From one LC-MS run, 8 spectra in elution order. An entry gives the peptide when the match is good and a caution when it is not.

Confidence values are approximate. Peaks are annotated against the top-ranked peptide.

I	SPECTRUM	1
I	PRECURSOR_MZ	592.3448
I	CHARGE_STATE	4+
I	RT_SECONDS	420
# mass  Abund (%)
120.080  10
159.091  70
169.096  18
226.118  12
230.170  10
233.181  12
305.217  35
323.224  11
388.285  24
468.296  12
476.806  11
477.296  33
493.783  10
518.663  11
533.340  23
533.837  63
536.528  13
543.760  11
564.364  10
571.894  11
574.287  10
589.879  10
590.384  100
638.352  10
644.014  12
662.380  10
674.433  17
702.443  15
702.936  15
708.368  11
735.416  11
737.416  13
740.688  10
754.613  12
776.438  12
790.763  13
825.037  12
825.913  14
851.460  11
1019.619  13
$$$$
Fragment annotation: 159.091 immonium W; 169.096 internal PA; 226.118 internal PAG; 305.217 intact tag; 468.296 b3-H2O++; 477.296 b3++; 533.837 b4++; 590.384 b5++; 662.380 y3+; 674.433 b7++; 702.936 b8++; 776.438 y4+
First choice: (tmtpro)-K(tmtpro)SELLPAGWNNN(-nh3)K(tmtpro) (prob. 0.30); alternatively (tmtpro)-K(tmtpro)SELLPAGWNN(-nh3)NK(tmtpro) (prob. 0.30); alternatively (tmtpro)-K(tmtpro)SELLPAGWN(-nh3)NNK(tmtpro) (prob. 0.15); alternatively other (prob. 0.25)
Neutral mass: 2365.350 Da

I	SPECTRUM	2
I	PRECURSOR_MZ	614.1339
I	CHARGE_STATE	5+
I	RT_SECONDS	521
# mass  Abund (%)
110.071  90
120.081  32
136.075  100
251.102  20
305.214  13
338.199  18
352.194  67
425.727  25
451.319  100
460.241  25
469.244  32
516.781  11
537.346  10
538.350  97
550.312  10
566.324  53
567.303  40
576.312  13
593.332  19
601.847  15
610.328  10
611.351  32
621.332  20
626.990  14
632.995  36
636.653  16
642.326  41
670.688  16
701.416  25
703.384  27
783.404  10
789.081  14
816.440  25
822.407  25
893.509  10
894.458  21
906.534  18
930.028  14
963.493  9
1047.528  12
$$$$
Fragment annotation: 110.071 immonium H; 120.081 immonium F; 136.075 immonium Y; 251.102 internal YS; 305.214 intact tag; 352.194 b3++; 425.727 b4++; 451.319 y1+; 460.241 b5-H2O++; 469.244 b5++; 516.781 b6-H2O++; 538.350 y2+; 566.324 b2+; 567.303 b7-H2O++; 576.312 b7++; 610.328 p-H2O^5; 642.326 b14+++; 701.416 y3+; 703.384 b3+; 789.081 b18+++; 816.440 y4+; 894.458 b13++
First choice: (tmtpro)-FNHFSLTLNTNHGHILVDYSK(tmtpro) with an M+1 precursor (prob. 0.99)
PTMs: a TMTpro tag on the N-terminus and a TMTpro tag on K21 | Taxon: Homo sapiens | Neutral mass: 3065.633 Da (M+1 peak)

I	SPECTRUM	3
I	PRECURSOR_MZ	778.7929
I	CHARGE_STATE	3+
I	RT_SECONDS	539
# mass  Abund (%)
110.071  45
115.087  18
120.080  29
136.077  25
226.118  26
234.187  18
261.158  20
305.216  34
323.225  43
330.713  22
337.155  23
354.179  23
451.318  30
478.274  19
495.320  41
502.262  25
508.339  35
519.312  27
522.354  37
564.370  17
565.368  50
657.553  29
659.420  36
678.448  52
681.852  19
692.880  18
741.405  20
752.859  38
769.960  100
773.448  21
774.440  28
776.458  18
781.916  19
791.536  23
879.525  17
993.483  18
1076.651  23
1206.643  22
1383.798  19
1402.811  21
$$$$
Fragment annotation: 110.071 immonium H; 120.080 immonium F; 451.318 y1+; 522.354 y2+; 565.368 b2+; 659.420 y3+; 678.448 b3+; 774.440 y4+; 791.536 b4+
First choice: (tmtpro)-LFIIRGSPQ(deam)QIDHAK(tmtpro) with an M+2 precursor (prob. 0.50); alternatively (tmtpro)-LFIIRGSPQQ(deam)IDHAK(tmtpro) with an M+2 precursor (prob. 0.35); alternatively other (prob. 0.15)
Taxon: Homo sapiens | Neutral mass: 2333.357 Da (M+2 peak)

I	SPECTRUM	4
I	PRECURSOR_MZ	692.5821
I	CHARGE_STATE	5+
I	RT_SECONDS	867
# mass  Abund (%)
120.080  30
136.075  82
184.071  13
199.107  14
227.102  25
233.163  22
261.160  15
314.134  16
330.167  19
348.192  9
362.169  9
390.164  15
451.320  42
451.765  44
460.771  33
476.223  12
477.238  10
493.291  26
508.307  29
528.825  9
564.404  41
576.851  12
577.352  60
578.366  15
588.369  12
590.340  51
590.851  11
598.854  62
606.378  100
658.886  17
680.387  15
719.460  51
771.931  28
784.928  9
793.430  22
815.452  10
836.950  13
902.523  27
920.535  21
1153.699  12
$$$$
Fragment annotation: 120.080 immonium F; 136.075 immonium Y; 199.107 internal PE-CO; 227.102 internal PE; 233.163 internal LF-CO; 261.160 internal LF; 314.134 internal SPE; 330.167 internal LTD; 348.192 internal SLF; 390.164 internal PEY; 451.320 y1+; 476.223 internal PGPSH; 493.291 b2+; 564.404 y2+; 588.369 b3-H2O+; 606.378 b3+; 719.460 b4+; 902.523 b6-H2O+; 920.535 b6+
First choice: (tmtpro)-STLINSLFLTDLYSPEYPGPSHRIK(tmtpro) with an M+2 precursor (prob. 0.90)
PTMs: a TMTpro tag on the N-terminus and a TMTpro tag on K25 | Taxon: Homo sapiens | Neutral mass: 3457.874 Da (M+2 peak)

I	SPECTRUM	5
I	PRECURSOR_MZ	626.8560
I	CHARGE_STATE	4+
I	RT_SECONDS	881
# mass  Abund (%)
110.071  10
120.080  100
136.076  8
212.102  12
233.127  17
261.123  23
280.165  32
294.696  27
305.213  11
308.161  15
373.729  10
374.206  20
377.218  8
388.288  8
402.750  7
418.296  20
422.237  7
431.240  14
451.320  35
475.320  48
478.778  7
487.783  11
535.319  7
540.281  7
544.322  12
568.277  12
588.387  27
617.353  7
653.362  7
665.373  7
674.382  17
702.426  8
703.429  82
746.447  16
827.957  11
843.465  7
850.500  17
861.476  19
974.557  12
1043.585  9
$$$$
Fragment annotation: 110.071 immonium H; 120.080 immonium F; 136.076 immonium Y; 233.127 internal PY-CO; 261.123 internal PY; 294.696 y2++; 305.213 intact tag; 308.161 internal PN(-nh3)L; 373.729 y4++; 374.206 internal LPY; 418.296 b1+; 422.237 y5-H2O++; 431.240 y5++; 451.320 y1+; 475.320 b2+; 478.778 y6-H2O++; 487.783 y6++; 535.319 y7-H2O++; 544.322 y7++; 568.277 internal PN(-nh3)LPY; 665.373 y9-H2O++; 674.382 y9++; 703.429 b4+; 746.447 y4+; 827.957 y12++; 843.465 y5-H2O+; 850.500 b5+; 861.476 y5+; 974.557 y6+
First choice: (tmtpro)-LGLDFPN(-nh3)LPYLIDGTHK(tmtpro) (prob. 0.70); alternatively other (prob. 0.30)
Neutral mass: 2503.395 Da

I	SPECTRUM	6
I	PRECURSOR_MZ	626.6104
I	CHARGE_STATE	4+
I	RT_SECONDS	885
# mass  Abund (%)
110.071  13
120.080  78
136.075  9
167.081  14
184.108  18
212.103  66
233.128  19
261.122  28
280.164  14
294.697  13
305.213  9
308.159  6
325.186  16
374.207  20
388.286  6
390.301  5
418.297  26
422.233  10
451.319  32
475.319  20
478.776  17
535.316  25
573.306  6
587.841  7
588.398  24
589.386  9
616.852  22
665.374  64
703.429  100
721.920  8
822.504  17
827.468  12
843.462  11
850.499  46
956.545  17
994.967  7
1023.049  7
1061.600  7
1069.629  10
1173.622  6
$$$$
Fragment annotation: 110.071 immonium H; 120.080 immonium F; 136.075 immonium Y; 184.108 internal PN-CO; 212.103 internal PN; 233.128 internal PY-CO; 261.122 internal PY; 294.697 y2++; 305.213 intact tag; 325.186 internal PNL; 374.207 internal LPY; 390.301 a1+; 418.297 b1+; 422.233 y5++; 451.319 y1+; 475.319 b2+; 478.776 y6++; 535.316 y7++; 588.398 b3+; 616.852 y8++; 665.374 y9++; 703.429 b4+; 721.920 y10++; 822.504 a5+; 827.468 y12++; 843.462 y5+; 850.499 b5+; 956.545 y6+; 1061.600 b7+; 1069.629 y7+
First choice: (tmtpro)-LGLDFPNLPYLIDGT(-h2o)HK(tmtpro) (prob. 0.60); alternatively (tmtpro)-LGLDFPNLPYLID(-h2o)GTHK(tmtpro) (prob. 0.30)
Taxon: Homo sapiens | Neutral mass: 2502.412 Da

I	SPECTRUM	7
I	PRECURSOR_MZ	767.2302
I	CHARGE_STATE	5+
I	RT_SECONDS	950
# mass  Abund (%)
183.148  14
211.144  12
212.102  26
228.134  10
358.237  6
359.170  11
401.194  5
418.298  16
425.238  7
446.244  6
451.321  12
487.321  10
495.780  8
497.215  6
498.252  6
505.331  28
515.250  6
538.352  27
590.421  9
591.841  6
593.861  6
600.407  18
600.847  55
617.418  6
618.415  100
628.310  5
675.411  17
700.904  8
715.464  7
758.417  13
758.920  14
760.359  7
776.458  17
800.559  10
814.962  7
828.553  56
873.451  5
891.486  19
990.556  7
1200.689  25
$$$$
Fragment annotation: 183.148 internal LP-CO; 211.144 internal LP; 212.102 internal PN; 228.134 internal LN; 359.170 internal PNF; 418.298 b1+; 425.238 internal PLVD; 446.244 y5++; 451.321 y1+; 487.321 b2-H2O+; 495.780 y6++; 505.331 b2+; 538.352 y2+; 590.421 a3+; 591.841 y8-H2O++; 600.407 b3-H2O+; 600.847 y8++; 618.415 b3+; 675.411 y3+; 700.904 y10++; 715.464 b4+; 758.417 y11++; 758.920 y11++ M+1; 776.458 y4+; 800.559 a5+; 814.962 y12++; 828.553 b5+; 891.486 y5+; 990.556 y6+; 1200.689 y8+
First choice: (tmtpro)-ISLPLPNFSSLNLRETN(deam)LDSLPLVDTHSK(tmtpro) with an M+2 precursor (prob. 0.50); alternatively (tmtpro)-ISLPLPNFSSLN(deam)LRETNLDSLPLVDTHSK(tmtpro) with an M+2 precursor (prob. 0.30); alternatively (tmtpro)-ISLPLPNFSSLNLRETNLDSLPLVDTHSK(tmtpro) with an M+3 precursor (prob. 0.05); alternatively other (prob. 0.15)
Taxon: Homo sapiens | Neutral mass: 3831.115 Da (M+2 peak)

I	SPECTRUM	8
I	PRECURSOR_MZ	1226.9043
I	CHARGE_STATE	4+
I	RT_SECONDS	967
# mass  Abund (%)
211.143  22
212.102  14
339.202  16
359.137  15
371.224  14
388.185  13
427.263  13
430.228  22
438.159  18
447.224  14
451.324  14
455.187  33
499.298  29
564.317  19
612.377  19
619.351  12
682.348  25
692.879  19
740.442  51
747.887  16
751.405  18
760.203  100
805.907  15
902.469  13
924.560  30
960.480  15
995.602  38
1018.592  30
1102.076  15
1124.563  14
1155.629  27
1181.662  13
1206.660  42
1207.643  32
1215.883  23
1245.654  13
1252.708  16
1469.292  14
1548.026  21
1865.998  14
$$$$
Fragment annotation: 211.143 internal PL; 212.102 internal PN; 339.202 internal PLQ; 388.185 internal QGTT; 427.263 b5++; 451.324 y1+; 455.187 internal PNQD; 499.298 b2+; 612.377 b3+; 740.442 b4+; 747.887 b11++; 902.469 y11++; 924.560 b6+; 995.602 b7+; 1018.592 y5+; 1155.629 b8+; 1181.662 y6+; 1206.660 y17++; 1245.654 b21++; 1252.708 y7+; 1469.292 y23-NH3++
First choice: (tmtpro)-GHLQIAAC(cam)PNQDPLQGTTGLIPLLGIDVWEHAYYLQYK(tmtpro) with an M+3 precursor (prob. 0.90)
PTMs: a TMTpro tag on the N-terminus, carbamidomethylation on C8 and a TMTpro tag on K38 | Taxon: Homo sapiens | Neutral mass: 4903.588 Da (M+3 peak)

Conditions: Sampled organism(s): Homo sapiens. Recorded for this sample: run type: fraction series; material: spinal cord tissue; extract: high-pH reversed-phase peptide fraction; fraction: 28. Protease for the digest: trypsin. Setup: Orbitrap Astral, HCD.